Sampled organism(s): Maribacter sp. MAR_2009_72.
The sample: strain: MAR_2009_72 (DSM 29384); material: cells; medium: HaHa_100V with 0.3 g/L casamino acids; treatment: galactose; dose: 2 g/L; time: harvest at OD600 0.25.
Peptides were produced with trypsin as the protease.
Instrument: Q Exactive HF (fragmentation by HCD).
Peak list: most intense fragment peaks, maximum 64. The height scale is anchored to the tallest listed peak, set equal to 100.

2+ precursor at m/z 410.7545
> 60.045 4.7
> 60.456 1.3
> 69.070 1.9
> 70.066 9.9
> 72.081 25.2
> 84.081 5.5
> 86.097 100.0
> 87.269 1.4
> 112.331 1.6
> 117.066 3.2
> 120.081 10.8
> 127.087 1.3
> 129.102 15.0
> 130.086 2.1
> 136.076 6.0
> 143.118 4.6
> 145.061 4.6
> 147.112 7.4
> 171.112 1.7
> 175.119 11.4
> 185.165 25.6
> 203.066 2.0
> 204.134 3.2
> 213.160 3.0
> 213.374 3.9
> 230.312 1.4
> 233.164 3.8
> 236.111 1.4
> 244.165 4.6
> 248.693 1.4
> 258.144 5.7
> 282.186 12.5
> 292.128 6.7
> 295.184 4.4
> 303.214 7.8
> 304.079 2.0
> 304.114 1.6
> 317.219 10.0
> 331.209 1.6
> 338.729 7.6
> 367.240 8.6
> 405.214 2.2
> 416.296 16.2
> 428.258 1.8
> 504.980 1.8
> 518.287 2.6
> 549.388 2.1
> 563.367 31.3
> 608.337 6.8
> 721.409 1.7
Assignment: SVAFLKR
Estimated confidence: fairly high, 95%
Elemental formula: C38H65N11O9
Calculated mass: 819.4967 Da
Error: -2.7 ppm
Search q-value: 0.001
Measured neutral mass: 819.494 Da
Order not fixed by the main ion series: V2-A3
Assignments: 60.045 -> a1, 72.081 -> V immonium, 84.081 -> K-NH3 immonium, 86.097 -> L/I immonium, 120.081 -> F immonium, 143.118 -> VA-CO internal, 171.112 -> VA internal, 175.119 -> y1, 258.144 -> b3, 282.186 -> y4²⁺, 303.214 -> y2, 367.240 -> y6²⁺, 405.214 -> b4, 416.296 -> y3, 563.367 -> y4